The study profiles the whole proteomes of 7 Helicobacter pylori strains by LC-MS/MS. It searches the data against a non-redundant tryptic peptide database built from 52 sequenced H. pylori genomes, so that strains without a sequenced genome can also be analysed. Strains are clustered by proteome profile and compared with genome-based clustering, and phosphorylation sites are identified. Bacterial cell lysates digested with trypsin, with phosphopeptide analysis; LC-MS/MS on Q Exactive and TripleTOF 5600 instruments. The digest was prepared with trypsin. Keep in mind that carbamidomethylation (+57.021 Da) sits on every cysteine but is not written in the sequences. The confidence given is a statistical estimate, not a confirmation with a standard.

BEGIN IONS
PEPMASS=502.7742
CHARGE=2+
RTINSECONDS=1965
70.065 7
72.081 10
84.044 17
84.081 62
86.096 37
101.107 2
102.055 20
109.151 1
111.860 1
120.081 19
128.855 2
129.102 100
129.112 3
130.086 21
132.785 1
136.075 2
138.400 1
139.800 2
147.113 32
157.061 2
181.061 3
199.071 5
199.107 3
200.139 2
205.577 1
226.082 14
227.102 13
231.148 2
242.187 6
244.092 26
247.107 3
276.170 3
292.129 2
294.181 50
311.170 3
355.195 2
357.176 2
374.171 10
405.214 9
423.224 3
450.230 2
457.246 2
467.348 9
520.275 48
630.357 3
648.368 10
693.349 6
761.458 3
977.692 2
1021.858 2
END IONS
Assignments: 147.113 -> y1, 294.181 -> y2, 423.224 -> y3, 520.275 -> y4, 648.368 -> y5, 761.458 -> y6, 244.092 -> b2, 357.176 -> b3, 129.102 -> y1-H2O, 130.086 -> y1-NH3, 276.170 -> y2-H2O, 405.214 -> y3-H2O, 630.357 -> y5-H2O, 226.082 -> b2-H2O, 693.349 -> b6-H2O, 102.055 -> a1, 199.107 -> PE-CO internal, 227.102 -> PE internal, 242.187 -> LK internal, 355.195 -> KPE internal, 374.171 -> PEF internal, 70.065 -> imm. P, 84.044 -> imm. E-H2O, 84.081 -> imm. K-NH3, 86.096 -> imm. L/I, 101.107 -> imm. K, 120.081 -> imm. F
Match: ENLKPEFK
Reliability: high
Formula: C46H73N11O14; Monoisotopic mass: 1003.5338 Da; Error: +0.0 ppm; Matched intensity: 89%; Bond coverage: 6 of 7; Protein: Serine hydroxymethyltransferase (glyA, P56089); Protein positions: 273-280; Order not shown by the fragments: E1-N2